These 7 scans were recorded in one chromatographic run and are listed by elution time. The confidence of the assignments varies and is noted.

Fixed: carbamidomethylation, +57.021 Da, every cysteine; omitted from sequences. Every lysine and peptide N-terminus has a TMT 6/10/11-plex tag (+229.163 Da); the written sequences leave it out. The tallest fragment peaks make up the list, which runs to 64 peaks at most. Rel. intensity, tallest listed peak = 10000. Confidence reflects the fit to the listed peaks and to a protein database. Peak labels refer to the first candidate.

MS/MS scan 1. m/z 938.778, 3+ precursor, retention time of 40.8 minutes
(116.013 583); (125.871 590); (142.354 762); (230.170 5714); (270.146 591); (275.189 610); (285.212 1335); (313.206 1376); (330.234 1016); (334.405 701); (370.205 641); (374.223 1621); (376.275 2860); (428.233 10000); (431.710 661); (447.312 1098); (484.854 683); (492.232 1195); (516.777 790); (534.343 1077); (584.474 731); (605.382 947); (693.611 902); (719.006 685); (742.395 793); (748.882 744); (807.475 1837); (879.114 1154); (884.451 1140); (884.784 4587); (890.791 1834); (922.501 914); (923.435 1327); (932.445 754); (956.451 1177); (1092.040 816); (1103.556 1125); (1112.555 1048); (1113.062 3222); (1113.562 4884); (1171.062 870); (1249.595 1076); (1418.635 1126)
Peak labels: y1 +K = 376.275, y2 +A = 447.312, y3 +S = 534.343, y4 +A = 605.382, y6 +TT = 807.475, y7 +D = 922.501, b2 +M(ox)D = 492.232, y21-98(2+) = 1112.555, b2-64 = 428.233, precursor-18(3+) = 932.445, tag ion = 230.170, y21-98(2+) isotope = 1113.062, y21-98(2+) 2nd isotope = 1113.562
Candidates, best first:
  M(ox)DPAS(ph)SGEGRPVSGHTDTTASAK as its M+1 isotope 0.35
  M(ox)DPASS(ph)GEGRPVSGHTDTTASAK as its M+1 isotope 0.20
  M(ox)DPASSGEGRPVS(ph)GHTDTTASAK as its M+1 isotope 0.15
  M(ox)DPASSGEGRPVSGHT(ph)DTTASAK as its M+1 isotope 0.10
These differ only in where the modification sits.
Taxon: Homo sapiens

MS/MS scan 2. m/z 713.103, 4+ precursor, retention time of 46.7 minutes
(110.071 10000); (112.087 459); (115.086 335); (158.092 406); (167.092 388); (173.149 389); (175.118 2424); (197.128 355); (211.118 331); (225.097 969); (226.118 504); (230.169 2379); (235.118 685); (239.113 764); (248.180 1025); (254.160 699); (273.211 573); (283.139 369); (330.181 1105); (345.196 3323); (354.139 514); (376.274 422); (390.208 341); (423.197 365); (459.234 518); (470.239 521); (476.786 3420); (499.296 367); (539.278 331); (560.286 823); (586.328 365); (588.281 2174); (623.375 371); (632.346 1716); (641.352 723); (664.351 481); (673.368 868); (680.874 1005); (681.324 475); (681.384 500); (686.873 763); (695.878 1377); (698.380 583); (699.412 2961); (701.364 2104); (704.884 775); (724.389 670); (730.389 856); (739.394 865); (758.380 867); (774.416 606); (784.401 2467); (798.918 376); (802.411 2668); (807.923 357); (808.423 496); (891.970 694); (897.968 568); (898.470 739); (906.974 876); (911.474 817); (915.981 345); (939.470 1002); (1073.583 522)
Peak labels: y1 +R = 175.118, y3 +SQ = 390.208, y6 +PVI = 699.412, y8(2+) +PR = 476.786, y13(2+) = 704.884, y17(2+) = 915.981, b1 +N(deam) = 345.196, b3 +GG = 459.234, b4 +E = 588.281, b5 +L = 701.364, y1-17 = 158.092, y13-18(2+) = 695.878, y14-18(2+) = 739.394, y15-18(2+) = 807.923, y15-17(2+) = 808.423, y17-18(2+) = 906.974, b6-98 = 784.401, b9-98(2+) = 560.286, a5 = 673.368, internal PV = 197.128, internal TH-28 = 211.118, internal HS = 225.097, internal HP = 235.118, internal TH = 239.113, internal PR = 254.160, internal PGQ = 283.139, internal PTHS = 423.197, immonium H = 110.071, immonium R-17 = 112.087, tag ion = 230.169
Candidates, best first:
  N(deam)GGELT(ph)HPTHSPGQSSPRPVISQR 0.55

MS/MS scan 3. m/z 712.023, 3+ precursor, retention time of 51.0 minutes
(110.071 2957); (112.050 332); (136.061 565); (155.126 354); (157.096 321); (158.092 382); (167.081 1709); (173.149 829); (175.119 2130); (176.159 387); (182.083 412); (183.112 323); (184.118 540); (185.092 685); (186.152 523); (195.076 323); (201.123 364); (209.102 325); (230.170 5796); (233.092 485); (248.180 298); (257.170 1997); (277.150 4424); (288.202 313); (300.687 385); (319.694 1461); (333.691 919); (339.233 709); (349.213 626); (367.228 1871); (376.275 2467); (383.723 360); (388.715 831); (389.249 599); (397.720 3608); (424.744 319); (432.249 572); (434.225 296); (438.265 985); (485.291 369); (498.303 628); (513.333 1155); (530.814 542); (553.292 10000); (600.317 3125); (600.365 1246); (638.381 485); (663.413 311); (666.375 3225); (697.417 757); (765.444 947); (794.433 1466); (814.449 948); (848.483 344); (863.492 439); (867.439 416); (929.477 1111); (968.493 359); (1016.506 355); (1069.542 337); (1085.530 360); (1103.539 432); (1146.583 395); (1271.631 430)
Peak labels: y1 +K = 376.275, y2 +H = 513.333, y2(2+) = 257.170, y3 +S = 600.365, y3(2+) = 300.687, y4 +P = 697.417, y4(2+) = 349.213, b3 +PSA = 485.291, b4 +D = 600.317, b6 +LT = 814.449, y5-98(2+) = 383.723, y6-98 = 863.492, y6-98(2+) = 432.249, b9-17 = 1085.530, immonium H = 110.071, tag ion = 230.170
Candidates, best first:
  PSADLTNSSAPS(ph)PSHK 0.85
Elemental formula: C82[13C]8H147N22[15N]2O33P
Explained intensity: 32%
Taxon: Homo sapiens
Stretches of unproven order: P1-A3, L5-T6, N7-S12

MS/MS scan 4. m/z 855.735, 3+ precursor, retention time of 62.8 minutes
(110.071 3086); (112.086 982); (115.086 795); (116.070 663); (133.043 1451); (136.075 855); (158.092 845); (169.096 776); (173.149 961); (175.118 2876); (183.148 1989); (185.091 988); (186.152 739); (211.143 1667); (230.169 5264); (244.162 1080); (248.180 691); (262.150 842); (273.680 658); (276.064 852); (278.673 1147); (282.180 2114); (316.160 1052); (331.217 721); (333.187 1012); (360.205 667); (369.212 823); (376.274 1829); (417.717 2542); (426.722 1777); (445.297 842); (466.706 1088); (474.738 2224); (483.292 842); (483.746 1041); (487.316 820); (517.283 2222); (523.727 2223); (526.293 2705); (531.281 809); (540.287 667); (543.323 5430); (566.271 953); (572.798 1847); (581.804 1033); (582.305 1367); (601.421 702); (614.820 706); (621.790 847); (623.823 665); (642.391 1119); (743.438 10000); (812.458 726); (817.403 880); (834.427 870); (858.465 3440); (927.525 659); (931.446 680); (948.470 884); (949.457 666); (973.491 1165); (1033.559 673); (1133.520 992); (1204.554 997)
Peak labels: y1 +R = 175.118, y2 +S = 262.150, y3 +A = 333.187, y5 +PL = 543.323, y6 +V = 642.391, y7 +T = 743.438, b1 +T = 331.217, b2 +R = 487.316, b2(2+) = 244.162, b5(2+) +S(ph)YD = 466.706, b6(2+) +N = 523.727, y1-17 = 158.092, y3-17 = 316.160, y5-17 = 526.293, b3-98(2+) = 278.673, b4-98(2+) = 360.205, b5-98 = 834.427, b5-98(2+) = 417.717, b6-98 = 948.470, b6-98(2+) = 474.738, b7-98(2+) = 531.281, b8-98(2+) = 581.804, b8-18(2+) = 621.790, internal PL-28 = 183.148, internal PL = 211.143, internal CD = 276.064, internal PLA = 282.180, internal PLAS = 369.212, immonium R-17 = 112.086, immonium C(cam) = 133.043, immonium Y = 136.075, tag ion = 230.169, b8-98(2+) isotope = 582.305
Candidates, best first:
  TRS(ph)YDNLTTACDNTVPLASR as its M+1 isotope 0.98
Elemental formula: C100[13C]4H172N30[15N]O40PS
Explained intensity: 64%
Taxon: Homo sapiens
Stretches of unproven order: S3-D5, L7-N13, P16-L17

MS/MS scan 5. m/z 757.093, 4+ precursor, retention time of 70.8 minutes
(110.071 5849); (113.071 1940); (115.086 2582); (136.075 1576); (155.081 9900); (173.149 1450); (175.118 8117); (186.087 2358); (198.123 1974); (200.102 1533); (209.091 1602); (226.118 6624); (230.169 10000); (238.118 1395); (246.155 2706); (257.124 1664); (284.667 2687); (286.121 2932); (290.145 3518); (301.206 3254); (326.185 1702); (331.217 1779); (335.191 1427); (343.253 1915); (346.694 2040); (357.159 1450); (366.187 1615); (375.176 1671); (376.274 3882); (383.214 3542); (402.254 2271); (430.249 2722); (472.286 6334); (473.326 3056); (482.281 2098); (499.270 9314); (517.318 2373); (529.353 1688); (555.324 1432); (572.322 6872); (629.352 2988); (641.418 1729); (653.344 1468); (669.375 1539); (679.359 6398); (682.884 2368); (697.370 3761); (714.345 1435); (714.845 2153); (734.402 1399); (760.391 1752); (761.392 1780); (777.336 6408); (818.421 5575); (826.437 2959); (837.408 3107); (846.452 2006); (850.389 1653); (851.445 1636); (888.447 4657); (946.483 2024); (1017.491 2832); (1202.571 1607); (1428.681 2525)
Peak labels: y1 +R = 175.118, y2 +A = 246.155, y3 +H = 383.214, y4 +V = 482.281, y5 +F = 629.352, y6 +M = 760.391, y8 +GA = 888.447, y9 +E = 1017.491, y11 +GQ = 1202.571, y14(2+) +PGA = 714.345, b1 +A = 301.206, b2 +E = 430.249, y3-17 = 366.187, b3-98 = 499.270, b5-98 = 697.370, b5-18 = 777.336, b7-98 = 851.445, a2 = 402.254, internal GAG = 186.087, internal PGA = 226.118, internal AQG = 257.124, internal PGM = 286.121, internal PGMA = 357.159, immonium H = 110.071, tag ion = 230.169, y14(2+) isotope = 714.845, y6 isotope = 761.392
Candidates, best first:
  AES(ph)PTPGMAQGMEPGAGQEGAMFVHAR as its M+2 isotope 0.95
Elemental formula: C121[13C]4H197N35[15N]O43PS3
Explained intensity: 49%
Taxon: Homo sapiens
Stretches of unproven order: S3-E13, P14-A16, G17-Q18, G20-A21

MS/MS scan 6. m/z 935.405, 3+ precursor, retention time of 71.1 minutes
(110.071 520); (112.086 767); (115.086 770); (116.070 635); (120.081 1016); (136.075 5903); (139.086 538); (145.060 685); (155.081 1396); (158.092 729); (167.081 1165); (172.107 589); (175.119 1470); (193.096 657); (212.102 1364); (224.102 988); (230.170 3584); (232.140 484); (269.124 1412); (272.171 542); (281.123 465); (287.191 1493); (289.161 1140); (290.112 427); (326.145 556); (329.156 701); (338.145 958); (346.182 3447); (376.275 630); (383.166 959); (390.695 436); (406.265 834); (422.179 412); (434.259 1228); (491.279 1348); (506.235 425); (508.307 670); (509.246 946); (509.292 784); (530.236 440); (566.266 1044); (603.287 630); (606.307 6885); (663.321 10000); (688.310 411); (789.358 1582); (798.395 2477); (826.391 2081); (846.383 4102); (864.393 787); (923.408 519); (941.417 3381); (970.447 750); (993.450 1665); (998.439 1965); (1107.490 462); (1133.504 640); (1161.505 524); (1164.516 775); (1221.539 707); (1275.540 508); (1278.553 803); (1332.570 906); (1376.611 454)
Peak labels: y1 +R = 175.119, y2 +G = 232.140, y3 +G = 289.161, y4 +G = 346.182, y5 +Y = 509.246, y6 +G = 566.266, b1 +G = 287.191, b2 +F = 434.259, b3 +G = 491.279, b4 +D = 606.307, b5 +G = 663.321, b6 +Y = 826.391, y1-17 = 158.092, y4-17 = 329.156, y9-98 = 789.358, y10-98 = 846.383, y11-98 = 993.450, y12-98 = 1107.490, y13-98 = 1164.516, y14-98 = 1221.539, y15-98 = 1278.553, y16-98(2+) = 688.310, b7-17 = 923.408, a2 = 406.265, a6 = 798.395, internal GP = 155.081, internal GGP = 212.102, internal GGGP = 269.124, internal PGGGN = 383.166, internal PGGGNF = 530.236, immonium R-17 = 112.086, immonium F = 120.081, immonium Y = 136.075, tag ion = 230.170
Candidates, best first:
  GFGDGYNGYGGGPGGGNFGGS(ph)PGYGGGR 0.99
Elemental formula: C116[13C]4H164N34[15N]O42P
Explained intensity: 73%
Taxon: Homo sapiens
Stretches of unproven order: N7-P22

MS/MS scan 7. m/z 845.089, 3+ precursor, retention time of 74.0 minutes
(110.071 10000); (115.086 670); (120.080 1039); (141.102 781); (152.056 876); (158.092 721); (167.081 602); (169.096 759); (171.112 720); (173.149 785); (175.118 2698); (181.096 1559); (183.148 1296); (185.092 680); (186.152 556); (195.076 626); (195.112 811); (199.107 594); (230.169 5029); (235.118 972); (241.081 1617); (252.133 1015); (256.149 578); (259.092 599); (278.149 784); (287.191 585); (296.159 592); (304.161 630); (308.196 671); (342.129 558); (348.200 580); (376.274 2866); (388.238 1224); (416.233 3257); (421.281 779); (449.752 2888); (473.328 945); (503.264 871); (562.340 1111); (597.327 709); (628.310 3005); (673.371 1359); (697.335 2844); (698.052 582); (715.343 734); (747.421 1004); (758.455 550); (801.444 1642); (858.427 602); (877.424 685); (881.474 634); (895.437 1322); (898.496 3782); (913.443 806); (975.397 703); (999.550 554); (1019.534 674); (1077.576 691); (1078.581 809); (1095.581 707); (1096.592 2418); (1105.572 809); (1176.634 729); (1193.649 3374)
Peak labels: y1 +R = 175.118, y5(2+) = 296.159, y7 +PI = 801.444, y8 +P = 898.496, y8(2+) = 449.752, y9 +T = 999.550, y10 +P = 1096.592, y11 +P = 1193.649, y11(2+) = 597.327, b1 +G = 287.191, b2 +E = 416.233, b4 +PD = 628.310, b5 +S = 715.343, y1-17 = 158.092, y8-17 = 881.474, y10-18 = 1078.581, b5-18 = 697.335, b7-98 = 895.437, b7-18 = 975.397, b9-98 = 1105.572, a2 = 388.238, internal SP-18 = 167.081, internal PT-28 = 171.112, internal PT-18 = 181.096, internal SP = 185.092, internal PP = 195.112, internal PT = 199.107, internal HP = 235.118, internal PPI = 308.196, internal EPD = 342.129, internal PLH = 348.200, internal PPIL = 421.281, immonium H = 110.071, tag ion = 230.169
Candidates, best first:
  GEPDSPT(ph)PLHPPTPPILSTDR 0.65
  GEPDS(ph)PTPLHPPTPPILSTDR 0.30
These differ only in where the modification sits.
Taxon: Homo sapiens

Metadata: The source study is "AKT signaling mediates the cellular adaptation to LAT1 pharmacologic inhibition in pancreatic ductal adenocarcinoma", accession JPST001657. The sample material stems from Homo sapiens. The study asks how pancreatic cancer cells adapt to pharmacologic inhibition of the amino acid transporter LAT1. MIA PaCa-2 cells were treated with the LAT1 inhibitor JPH203, and a second experiment combined it with the AKT inhibitor MK-2206. Each experiment is one TMT-multiplexed set: the phosphoproteomics set was enriched by IMAC and run as several fractions, and the combination set was run as two runs. Protease for the digest: trypsin. Mass spectrometer used: Q Exactive.